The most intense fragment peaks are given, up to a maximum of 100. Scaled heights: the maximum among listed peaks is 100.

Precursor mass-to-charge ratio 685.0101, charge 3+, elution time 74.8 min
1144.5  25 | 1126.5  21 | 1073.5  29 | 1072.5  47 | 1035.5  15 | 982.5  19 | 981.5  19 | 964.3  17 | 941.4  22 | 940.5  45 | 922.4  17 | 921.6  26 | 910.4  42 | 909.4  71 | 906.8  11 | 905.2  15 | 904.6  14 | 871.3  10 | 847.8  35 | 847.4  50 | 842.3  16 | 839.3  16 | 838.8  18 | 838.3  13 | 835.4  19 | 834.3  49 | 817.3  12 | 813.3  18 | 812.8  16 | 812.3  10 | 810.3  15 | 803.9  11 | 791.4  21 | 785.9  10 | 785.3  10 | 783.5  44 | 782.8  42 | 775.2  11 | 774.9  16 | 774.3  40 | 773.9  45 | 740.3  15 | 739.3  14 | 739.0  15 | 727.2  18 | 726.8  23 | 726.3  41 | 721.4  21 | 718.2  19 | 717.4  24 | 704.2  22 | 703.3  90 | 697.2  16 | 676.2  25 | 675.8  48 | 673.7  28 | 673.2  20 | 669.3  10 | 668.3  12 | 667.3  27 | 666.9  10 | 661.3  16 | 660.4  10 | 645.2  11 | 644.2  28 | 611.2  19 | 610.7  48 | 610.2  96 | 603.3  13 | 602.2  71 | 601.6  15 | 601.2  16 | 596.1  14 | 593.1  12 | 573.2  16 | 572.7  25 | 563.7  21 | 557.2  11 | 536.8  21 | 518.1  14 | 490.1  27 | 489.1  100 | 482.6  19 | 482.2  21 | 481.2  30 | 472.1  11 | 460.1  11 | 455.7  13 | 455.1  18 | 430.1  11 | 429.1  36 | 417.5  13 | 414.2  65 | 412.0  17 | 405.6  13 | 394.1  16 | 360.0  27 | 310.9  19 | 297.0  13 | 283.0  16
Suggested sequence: KDGQPGNLVYFMTIENAR, confident, 99%
PTMs: none | Formula: C90H141N25O28S | Monoisotopic mass: 2052.0099 Da | Precursor mass error: -0.7 ppm | Explained intensity: 48% | Bonds covered: 11 of 17 | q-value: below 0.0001 | Neutral mass: 2052.008 Da
Peak identities: y3 = 360.0, b4 = 429.1, b4+i = 430.1, b9^2 = 455.1, y4-NH3 = 472.1, y4 = 489.1, y4+i = 490.1, b10^2 = 536.8, y9^2 = 572.7, y5 = 602.2, y5+i = 603.3, b11^2 = 610.2, b12^2 = 675.8, b7 = 697.2, y6 = 703.3, y6+i = 704.2, b13^2 = 726.3, b14-H2O^2 = 773.9, b14^2 = 782.8, b8 = 810.3, y14^2 = 812.8, y7-NH3 = 817.3, y7 = 834.3, y7+i = 835.4, b15^2 = 847.4, b16^2 = 904.6, b9 = 909.4, b9+i = 910.4, y8-NH3 = 964.3, y8 = 981.5, b10 = 1072.5, b10+i = 1073.5, y9 = 1144.5

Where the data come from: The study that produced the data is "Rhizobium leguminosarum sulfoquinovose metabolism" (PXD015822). The specimen is from Rhizobium cf. leguminosarum. Conditions of this sample: material: whole cell lysate; treatment: sulfoquinovose. Peptides were produced with trypsin as the protease. Instrument = LTQ Orbitrap Elite; fragmentation = CID. Fragment m/z values are accurate only to about 0.5.